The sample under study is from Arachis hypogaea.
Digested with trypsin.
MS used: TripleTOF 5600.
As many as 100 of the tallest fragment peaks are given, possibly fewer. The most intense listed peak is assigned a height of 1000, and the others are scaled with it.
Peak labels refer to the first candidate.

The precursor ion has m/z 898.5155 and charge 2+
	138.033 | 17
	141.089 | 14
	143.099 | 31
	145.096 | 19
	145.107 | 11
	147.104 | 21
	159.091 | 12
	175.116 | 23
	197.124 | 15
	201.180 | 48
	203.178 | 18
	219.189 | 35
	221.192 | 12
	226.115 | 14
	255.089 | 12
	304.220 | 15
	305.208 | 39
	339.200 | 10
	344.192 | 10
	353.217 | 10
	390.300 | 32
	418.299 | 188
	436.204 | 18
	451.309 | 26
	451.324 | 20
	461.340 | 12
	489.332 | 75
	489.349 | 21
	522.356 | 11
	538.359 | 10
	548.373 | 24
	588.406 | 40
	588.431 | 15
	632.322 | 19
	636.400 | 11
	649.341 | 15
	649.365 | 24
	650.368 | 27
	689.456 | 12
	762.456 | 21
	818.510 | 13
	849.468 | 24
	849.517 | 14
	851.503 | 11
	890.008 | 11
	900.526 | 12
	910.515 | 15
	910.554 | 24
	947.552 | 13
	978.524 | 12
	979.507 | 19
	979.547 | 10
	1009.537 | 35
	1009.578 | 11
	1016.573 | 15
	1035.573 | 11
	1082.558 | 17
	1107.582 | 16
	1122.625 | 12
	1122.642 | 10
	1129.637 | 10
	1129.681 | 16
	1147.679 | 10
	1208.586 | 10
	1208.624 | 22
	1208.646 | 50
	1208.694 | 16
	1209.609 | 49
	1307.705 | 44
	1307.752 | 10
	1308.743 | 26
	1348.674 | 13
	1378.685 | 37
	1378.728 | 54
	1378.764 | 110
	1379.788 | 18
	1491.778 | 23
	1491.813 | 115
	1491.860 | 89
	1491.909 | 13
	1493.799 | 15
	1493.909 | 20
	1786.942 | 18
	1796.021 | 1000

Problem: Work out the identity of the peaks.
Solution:
| m/z | ion |
|---|---|
| 175.116 | y_1 |
| 390.300 | a_1 |
| 418.299 | b_1 |
| 436.204 | y_3-NH3 |
| 461.340 | a_2 |
| 489.332 | b_2 |
| 588.406 | b_3 |
| 632.322 | y_5-NH3 |
| 649.341 | y_5 |
| 689.456 | b_4 |
| 849.468 | y_7 |
| 947.552 | b_6 |
| 978.524 | y_8 |
| 1016.573 | b_7-H2O |
| 1129.637 | b_8-H2O |
| 1208.586 | y_10 |
| 1378.685 | y_12 |

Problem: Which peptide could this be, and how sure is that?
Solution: (itraq8)-LAVTEESIPVFMR - 0.99

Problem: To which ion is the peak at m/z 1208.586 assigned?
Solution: For m/z 1208.586, the assignment is y_10: the last 10 residues (TEESIPVFMR), charge 1+.

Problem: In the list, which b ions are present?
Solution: b1, b2, b3, b4 and b6.

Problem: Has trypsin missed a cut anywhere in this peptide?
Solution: The peptide contains none.

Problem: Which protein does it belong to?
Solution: Probable glucan 1,3-alpha-glucosidase (Ahy_B08g089200, A0A444XX03), residues 768 to 780 (shared; other genes: 1).